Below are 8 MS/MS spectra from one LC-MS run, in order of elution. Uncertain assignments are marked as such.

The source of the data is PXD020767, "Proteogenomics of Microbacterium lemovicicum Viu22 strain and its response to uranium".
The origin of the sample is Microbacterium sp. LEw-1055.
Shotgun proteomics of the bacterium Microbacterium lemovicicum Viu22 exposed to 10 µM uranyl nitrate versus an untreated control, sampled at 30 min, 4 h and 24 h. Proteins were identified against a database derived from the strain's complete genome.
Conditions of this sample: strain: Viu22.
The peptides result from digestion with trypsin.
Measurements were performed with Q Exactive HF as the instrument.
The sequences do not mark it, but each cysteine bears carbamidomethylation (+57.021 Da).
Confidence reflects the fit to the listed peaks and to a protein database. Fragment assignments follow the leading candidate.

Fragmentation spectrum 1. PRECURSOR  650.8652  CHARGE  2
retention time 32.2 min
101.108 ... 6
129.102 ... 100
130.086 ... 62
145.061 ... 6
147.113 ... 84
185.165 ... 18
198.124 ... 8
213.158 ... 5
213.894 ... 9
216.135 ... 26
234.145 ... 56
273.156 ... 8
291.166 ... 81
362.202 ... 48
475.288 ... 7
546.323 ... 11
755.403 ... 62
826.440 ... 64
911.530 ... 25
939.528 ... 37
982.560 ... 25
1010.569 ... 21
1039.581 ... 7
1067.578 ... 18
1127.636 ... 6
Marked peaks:
- y1 +K, 147.113
- y2 +S, 234.145
- y3 +G, 291.166
- y4 +A, 362.202
- y5 +L, 475.288
- y6 +A, 546.323
- b2 +LV, 213.158
- b7, 755.403
- b8 +A, 826.440
- b9 +L, 939.528
- b10 +A, 1010.569
- b11 +G, 1067.578
- y1-H2O, 129.102
- y1-NH3, 130.086
- y2-H2O, 216.135
- y3-H2O, 273.156
- a2, 185.165
- a9, 911.530
- a10, 982.560
- a11, 1039.581
- int(GS), 145.061
- imm. K, 101.108
Peptide call: LVRAEADALAGSK
Chance of being right: 99%
Could also be: none
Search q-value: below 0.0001

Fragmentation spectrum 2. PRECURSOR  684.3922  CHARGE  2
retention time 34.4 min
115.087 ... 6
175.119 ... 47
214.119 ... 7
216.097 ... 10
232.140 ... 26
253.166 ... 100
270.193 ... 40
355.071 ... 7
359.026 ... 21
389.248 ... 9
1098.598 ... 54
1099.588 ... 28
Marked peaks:
- y1 +R, 175.119
- y3 +TL, 389.248
- y11, 1098.598
- b2 +LR, 270.193
- b2-NH3, 253.166
- int(AAA), 214.119
Peptide call: LRPAAQAAAETLR
Chance of being right: 90%
Could also be: none
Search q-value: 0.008

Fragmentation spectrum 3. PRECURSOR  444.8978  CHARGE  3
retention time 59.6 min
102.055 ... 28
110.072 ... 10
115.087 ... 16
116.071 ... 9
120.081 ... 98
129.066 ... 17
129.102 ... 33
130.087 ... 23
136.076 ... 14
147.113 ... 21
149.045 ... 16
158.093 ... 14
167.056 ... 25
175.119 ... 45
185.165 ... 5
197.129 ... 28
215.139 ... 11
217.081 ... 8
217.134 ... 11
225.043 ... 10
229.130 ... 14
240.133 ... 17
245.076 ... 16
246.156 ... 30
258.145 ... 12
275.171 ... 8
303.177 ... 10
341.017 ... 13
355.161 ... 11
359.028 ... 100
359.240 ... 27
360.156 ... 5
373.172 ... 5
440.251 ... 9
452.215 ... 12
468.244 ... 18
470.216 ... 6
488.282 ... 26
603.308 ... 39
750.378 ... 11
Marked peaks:
- y1 +R, 175.119
- y2 +A, 246.156
- y3 +L, 359.240
- y4 +E, 488.282
- y5 +D, 603.308
- y6 +F, 750.378
- b2 +EK, 258.145
- b3 +D, 373.172
- y1-NH3, 158.093
- y2-NH3, 229.130
- b2-H2O, 240.133
- b3-H2O, 355.161
- b4-H2O, 468.244
- a1, 102.055
- int(DE-CO), 217.081
- int(DE), 245.076
- int(PFD), 360.156
- imm. F, 120.081
Peptide call: EKDIPFDELAR
Chance of being right: 99%
Could also be: none
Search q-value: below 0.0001

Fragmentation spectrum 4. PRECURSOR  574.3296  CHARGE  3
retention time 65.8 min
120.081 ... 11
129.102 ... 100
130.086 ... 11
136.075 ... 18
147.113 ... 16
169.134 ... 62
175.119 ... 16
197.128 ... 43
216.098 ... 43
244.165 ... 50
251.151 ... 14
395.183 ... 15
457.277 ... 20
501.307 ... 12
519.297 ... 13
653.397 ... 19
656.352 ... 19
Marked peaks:
- y1 +K, 147.113
- y2 +P, 244.165
- y4 +FQ, 519.297
- y5 +H, 656.352
- b4, 457.277
- b6 +PV, 653.397
- y1-H2O, 129.102
- y1-NH3, 130.086
- imm. F, 120.081
Peptide call: KSQIPVIADIHFQPK
Chance of being right: 90%
Could also be: none
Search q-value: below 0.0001

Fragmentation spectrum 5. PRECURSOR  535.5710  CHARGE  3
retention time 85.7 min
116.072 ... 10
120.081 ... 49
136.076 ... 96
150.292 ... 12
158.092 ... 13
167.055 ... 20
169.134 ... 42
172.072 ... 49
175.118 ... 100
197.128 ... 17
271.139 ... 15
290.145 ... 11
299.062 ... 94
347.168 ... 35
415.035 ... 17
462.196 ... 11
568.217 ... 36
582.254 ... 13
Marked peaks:
- y1 +R, 175.118
- y2 +D, 290.145
- y3 +G, 347.168
- y4 +D, 462.196
- b4, 568.217
- y1-NH3, 158.092
- imm. Y, 136.076
Peptide call: DWHEVLAEYDGDR
Chance of being right: 90%
Could also be: none
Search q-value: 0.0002

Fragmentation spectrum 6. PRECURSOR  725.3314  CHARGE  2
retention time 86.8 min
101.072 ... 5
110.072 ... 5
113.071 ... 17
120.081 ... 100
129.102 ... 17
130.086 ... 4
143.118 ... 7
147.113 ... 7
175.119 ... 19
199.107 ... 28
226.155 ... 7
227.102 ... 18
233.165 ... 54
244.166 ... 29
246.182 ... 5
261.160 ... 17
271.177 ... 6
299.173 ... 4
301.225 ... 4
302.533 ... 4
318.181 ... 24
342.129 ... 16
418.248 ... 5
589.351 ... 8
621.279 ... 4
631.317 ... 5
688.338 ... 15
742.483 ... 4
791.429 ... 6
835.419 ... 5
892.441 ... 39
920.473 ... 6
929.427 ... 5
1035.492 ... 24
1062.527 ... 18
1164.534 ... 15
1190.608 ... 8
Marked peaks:
- y1 +R, 175.119
- y5, 589.351
- y7 +AM, 791.429
- y8 +E, 920.473
- y9 +D, 1035.492
- y10 +E, 1164.534
Peptide call: GMPEDEAMAMIVR
Chance of being right: 90%
Could also be: none
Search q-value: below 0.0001
Likely co-fragmented peptide: FLGAGIGFGGGCLPK (2+), giving y1 147.113, y2 244.166, b2 261.160, b3 318.181, y8 835.419, y9 892.441, y13 1190.608

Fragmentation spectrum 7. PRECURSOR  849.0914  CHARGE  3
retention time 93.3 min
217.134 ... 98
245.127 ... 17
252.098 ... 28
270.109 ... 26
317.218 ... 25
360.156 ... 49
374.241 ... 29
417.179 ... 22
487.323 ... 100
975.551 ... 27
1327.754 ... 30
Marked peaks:
- y3 +GIK, 317.218
- y4 +G, 374.241
- y5 +L, 487.323
- y9, 975.551
- int(PF-CO), 217.134
- int(PF), 245.127
- int(DGP), 270.109
- int(PFD), 360.156
- int(DGPF), 417.179
Peptide call: AADGPFDETEANPVRPYIDLGGIK
Chance of being right: 60%
Could also be: none

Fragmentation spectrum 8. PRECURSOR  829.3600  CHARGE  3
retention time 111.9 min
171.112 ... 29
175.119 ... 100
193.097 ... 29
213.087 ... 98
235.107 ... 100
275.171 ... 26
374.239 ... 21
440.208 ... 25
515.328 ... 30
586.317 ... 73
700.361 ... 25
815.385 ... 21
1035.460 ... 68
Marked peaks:
- y2 +QK, 275.171
- y3 +V, 374.239
- y5 +PD, 586.317
- y6 +N, 700.361
- y7 +D, 815.385
- y9 +GY, 1035.460
- a2, 235.107
- int(PD), 213.087
Peptide call: DFGNFANPDYYFGYDNPDVQK
Chance of being right: 90%
Could also be: none
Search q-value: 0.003